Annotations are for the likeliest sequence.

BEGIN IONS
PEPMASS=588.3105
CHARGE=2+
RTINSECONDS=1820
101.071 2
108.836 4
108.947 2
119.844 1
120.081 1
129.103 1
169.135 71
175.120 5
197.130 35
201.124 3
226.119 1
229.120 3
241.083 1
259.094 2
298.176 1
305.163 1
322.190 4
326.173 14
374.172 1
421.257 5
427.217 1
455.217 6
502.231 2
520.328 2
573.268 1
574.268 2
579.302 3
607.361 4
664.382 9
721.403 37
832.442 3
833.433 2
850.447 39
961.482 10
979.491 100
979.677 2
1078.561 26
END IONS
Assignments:
175.120	y1
322.190	y2
421.257	y3
520.328	y4
607.361	y5
664.382	y6
721.403	y7
850.447	y8
979.491	y9
1078.561	y10
197.130	b2
326.173	b3
455.217	b4
305.163	y2-NH3
832.442	y8-H2O
961.482	y9-H2O
169.135	a2
298.176	a3
579.302	parent-H2O++
201.124	internal VE-CO
229.120	internal VE
241.083	internal EE-H2O
259.094	internal EE
120.081	Imm-F
Peptide candidates:
* PVEEGGSVVFR | 0.99
Mass error: +7.0 ppm
Explained intensity: 95%
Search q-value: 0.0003
Protein: Hydrogenase (C3Y92_00580, A0A4P6HFE0)
Protein positions: 28-38
Precursor neutral mass: 1174.606 Da
Termini: one end was not made by the enzyme
Order taken from the database: none

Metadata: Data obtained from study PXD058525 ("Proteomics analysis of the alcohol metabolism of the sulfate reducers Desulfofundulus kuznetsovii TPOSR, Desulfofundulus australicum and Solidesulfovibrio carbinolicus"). Experimental condition: material: cells; genotype: wild type; treatment: electron donor: ethanol; dose: 20 mM; medium: sulfate basal medium with cobalt and vitamin B12; time: mid-exponential phase. Digestion was done with trypsin. These are HCD spectra acquired on Orbitrap Exploris 480.